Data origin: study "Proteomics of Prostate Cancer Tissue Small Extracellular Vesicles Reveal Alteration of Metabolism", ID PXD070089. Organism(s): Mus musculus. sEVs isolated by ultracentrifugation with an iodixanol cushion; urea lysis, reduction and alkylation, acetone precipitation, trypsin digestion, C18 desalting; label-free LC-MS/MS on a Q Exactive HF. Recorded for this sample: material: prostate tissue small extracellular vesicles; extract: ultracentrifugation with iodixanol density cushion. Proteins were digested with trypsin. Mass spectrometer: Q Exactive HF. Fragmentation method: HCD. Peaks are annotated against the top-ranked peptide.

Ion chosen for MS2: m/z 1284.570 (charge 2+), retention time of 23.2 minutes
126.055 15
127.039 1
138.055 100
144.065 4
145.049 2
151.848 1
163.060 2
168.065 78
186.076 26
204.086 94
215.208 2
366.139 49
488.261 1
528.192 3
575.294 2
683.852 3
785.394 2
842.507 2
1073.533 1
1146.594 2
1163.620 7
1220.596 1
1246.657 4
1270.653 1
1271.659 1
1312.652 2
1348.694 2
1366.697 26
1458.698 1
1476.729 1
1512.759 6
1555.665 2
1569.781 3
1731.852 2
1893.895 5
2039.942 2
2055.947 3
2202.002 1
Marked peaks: {"y4": 488.261, "y5 +S": 575.294, "y7-17": 785.394, "HexNAc fragment": 138.055, "HexNAc fragment": 144.065, "HexNAc-2H2O": 168.065, "HexNAc-H2O": 186.076, "HexNAc": 204.086, "HexHexNAc": 366.139, "Hex2HexNAc": 528.192, "Y1^2": 683.852, "Y0": 1163.620, "Y1": 1366.697, "Y1+Fuc": 1512.759, "Y2": 1569.781, "Y3": 1731.852, "Y4": 1893.895, "Y5": 2055.947}
Candidate sequences:
#1 IFTN[+1403.5073]ISGHFK isolated at M+1 0.90
Molecular formula: C109H171N17O53
Share of listed intensity explained: 90%
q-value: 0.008
From protein: Mucin-2 (Fcgbpl1, E9PVG8)
Residues: 649-658
Precursor neutral mass: 2567.125 Da (M+1 peak)
Order not fixed by the main ion series: I1-I5, G7-K10